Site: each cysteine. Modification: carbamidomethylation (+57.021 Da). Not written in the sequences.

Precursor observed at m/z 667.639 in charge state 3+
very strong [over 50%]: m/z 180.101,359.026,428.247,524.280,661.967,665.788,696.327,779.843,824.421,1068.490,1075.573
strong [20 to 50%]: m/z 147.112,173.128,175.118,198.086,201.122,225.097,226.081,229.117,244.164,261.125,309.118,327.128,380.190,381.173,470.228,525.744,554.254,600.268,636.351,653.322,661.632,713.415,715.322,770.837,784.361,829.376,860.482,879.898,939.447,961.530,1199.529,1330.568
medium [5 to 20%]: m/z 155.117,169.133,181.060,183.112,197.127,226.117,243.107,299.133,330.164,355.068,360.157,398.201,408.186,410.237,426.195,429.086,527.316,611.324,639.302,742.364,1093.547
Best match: QNTVEVMMEDKGDSVYR (secure, 99%)
Modifications: none | Chemical formula: C82H133N23O31S2 | Theoretical neutral mass: 1999.8979 Da | Cleavages seen: 13 of 16 | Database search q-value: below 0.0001 | From protein: Filamin B (FLNB, A0A671XTP3) | Protein positions: 408-424 | Protein's organism: Sparus aurata | Residues the ladder does not order: Q1-N2, S14-Y16
Fragment matches: 173.128 = internal TV-CO, 175.118 = y1, 183.112 = internal TV-H2O, 201.122 = internal TV, 225.097 = b2-H2O, 226.081 = b2-NH3, 229.117 = internal VE, 243.107 = b2, 327.128 = b3-NH3, 330.164 = internal TVE, 360.157 = internal EVM, 426.195 = b4-NH3, 470.228 = y8 2+, 524.280 = y4, 525.744 = y9-H2O 2+, 554.254 = b5-H2O, 600.268 = y10 2+, 639.302 = y5, 653.322 = b6-H2O, 661.632 = p-H2O 3+, 661.967 = p-NH3 3+, 665.788 = y11 2+, 696.327 = y6, 715.322 = y12 2+, 770.837 = y13-H2O 2+, 779.843 = y13 2+, 784.361 = b7-H2O, 824.421 = y7, 829.376 = y14 2+, 879.898 = y15 2+, 939.447 = y8, 1068.490 = y9, 1199.529 = y10, 1330.568 = y11
Probable co-eluting peptide: IM[+15.9949]NTFSVVPSPK [z=2] - 147.112 = y1, 244.164 = y2, 261.125 = b2, 428.247 = y4, 527.316 = y5, 713.415 = y7, 860.482 = y8, 961.530 = y9, 1075.573 = y10

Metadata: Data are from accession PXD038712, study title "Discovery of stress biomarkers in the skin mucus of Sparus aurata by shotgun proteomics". Organism: Sparus aurata. Skin mucus diluted, solubilised with DTT/EDTA buffer, cleaned up with a 2D clean-up kit, SP3 preparation, trypsin/LysC digestion; nanoLC C18 (50 cm) on Q Exactive, positive DDA top-10 HCD. Experimental condition: material: skin mucus; treatment: hypoxia. The proteins had been digested by trypsin. The instrument was Q Exactive.